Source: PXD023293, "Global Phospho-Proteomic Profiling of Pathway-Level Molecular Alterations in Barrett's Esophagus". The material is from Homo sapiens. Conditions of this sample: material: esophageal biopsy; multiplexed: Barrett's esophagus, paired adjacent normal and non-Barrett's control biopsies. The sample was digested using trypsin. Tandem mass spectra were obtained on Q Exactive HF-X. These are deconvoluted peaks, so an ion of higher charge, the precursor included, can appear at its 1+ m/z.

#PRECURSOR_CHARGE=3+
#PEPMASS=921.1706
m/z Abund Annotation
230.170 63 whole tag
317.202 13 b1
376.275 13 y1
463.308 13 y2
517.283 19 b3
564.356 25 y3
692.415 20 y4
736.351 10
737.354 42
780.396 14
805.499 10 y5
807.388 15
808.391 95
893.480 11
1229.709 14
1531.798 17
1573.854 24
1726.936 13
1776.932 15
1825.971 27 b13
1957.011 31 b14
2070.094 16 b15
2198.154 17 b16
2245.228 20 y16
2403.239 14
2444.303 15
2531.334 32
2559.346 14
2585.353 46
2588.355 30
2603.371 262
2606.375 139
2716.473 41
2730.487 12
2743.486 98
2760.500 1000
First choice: [+229.1629]-SAELNK[+229.1629]EVSTNTAMIQTSK[+229.1629] + a sodium ion in place of a proton (+21.982 Da) (site open)
Posterior probability: 40%
Not ruled out: anything else [60%]
Neutral mass: 2760.490 Da